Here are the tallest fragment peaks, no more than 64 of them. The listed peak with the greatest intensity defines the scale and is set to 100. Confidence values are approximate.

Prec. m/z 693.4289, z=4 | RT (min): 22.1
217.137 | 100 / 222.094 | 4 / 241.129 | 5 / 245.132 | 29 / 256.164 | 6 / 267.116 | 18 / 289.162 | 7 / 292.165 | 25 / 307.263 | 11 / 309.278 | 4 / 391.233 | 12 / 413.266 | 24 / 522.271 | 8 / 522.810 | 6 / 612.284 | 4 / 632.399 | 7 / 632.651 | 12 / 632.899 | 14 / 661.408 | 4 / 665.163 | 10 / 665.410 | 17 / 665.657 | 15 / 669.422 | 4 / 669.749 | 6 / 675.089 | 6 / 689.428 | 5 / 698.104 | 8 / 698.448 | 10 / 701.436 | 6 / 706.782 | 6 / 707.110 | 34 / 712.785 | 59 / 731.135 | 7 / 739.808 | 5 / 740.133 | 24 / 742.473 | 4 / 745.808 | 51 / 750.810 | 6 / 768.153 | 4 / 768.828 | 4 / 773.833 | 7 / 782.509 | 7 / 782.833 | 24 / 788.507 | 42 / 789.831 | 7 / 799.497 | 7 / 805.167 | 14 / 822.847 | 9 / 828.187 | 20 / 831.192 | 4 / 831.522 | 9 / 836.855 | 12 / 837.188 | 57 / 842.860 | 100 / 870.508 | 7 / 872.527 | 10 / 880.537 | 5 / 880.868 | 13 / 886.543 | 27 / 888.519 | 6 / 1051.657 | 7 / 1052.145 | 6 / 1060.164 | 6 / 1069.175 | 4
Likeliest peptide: IMYKVPLIRKKSLRRTLSERGLL
Probability: 0.90
PTMs: none | Molecular formula: C125H224N38O30S | Precursor mass error: -0.9 ppm | Backbone bonds with an ion: 8 of 22 | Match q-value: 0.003
Matched peaks:
217.137 | 100 <a(2)> / 222.094 | 4 <?> / 241.129 | 5 <?> / 245.132 | 29 <b(2)> / 256.164 | 6 <?> / 267.116 | 18 <?> / 289.162 | 7 <?> / 292.165 | 25 <int(YK)> / 307.263 | 11 <?> / 309.278 | 4 <?> / 391.233 | 12 <int(YKV)> / 413.266 | 24 <?> / 522.271 | 8 <int(MYKV)> / 522.810 | 6 <y(9)²⁺> / 612.284 | 4 <?> / 632.399 | 7 <y(21)⁴⁺> / 632.651 | 12 <y(21)⁴⁺ 13C> / 632.899 | 14 <y(21)⁴⁺ 13C2> / 661.408 | 4 <?> / 665.163 | 10 <?> / 665.410 | 17 <?> / 665.657 | 15 <?> / 669.422 | 4 <?> / 669.749 | 6 <?> / 675.089 | 6 <?> / 689.428 | 5 <?> / 698.104 | 8 <?> / 698.448 | 10 <?> / 701.436 | 6 <?> / 706.782 | 6 <?> / 707.110 | 34 <?> / 712.785 | 59 <y(18)³⁺> / 731.135 | 7 <?> / 739.808 | 5 <?> / 740.133 | 24 <?> / 742.473 | 4 <?> / 745.808 | 51 <y(19)³⁺> / 750.810 | 6 <?> / 768.153 | 4 <?> / 768.828 | 4 <?> / 773.833 | 7 <?> / 782.509 | 7 <?> / 782.833 | 24 <?> / 788.507 | 42 <y(20)³⁺> / 789.831 | 7 <?> / 799.497 | 7 <?> / 805.167 | 14 <?> / 822.847 | 9 <?> / 828.187 | 20 <?> / 831.192 | 4 <?> / 831.522 | 9 <?> / 836.855 | 12 <?> / 837.188 | 57 <?> / 842.860 | 100 <?> / 870.508 | 7 <y(8)-H2O> / 872.527 | 10 <?> / 880.537 | 5 <b(22)³⁺> / 880.868 | 13 <b(22)³⁺ 13C> / 886.543 | 27 <y(22)³⁺> / 888.519 | 6 <y(8)> / 1051.657 | 7 <?> / 1052.145 | 6 <?> / 1060.164 | 6 <y(18)-NH3²⁺> / 1069.175 | 4 <?>

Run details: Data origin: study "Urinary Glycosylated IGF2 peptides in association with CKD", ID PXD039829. Species sampled: Homo sapiens. The sample: material: urine; method: CE-MS/MS, Orbitrap Velos, positive mode, HCD. These peptides were analyzed without prior protease digestion.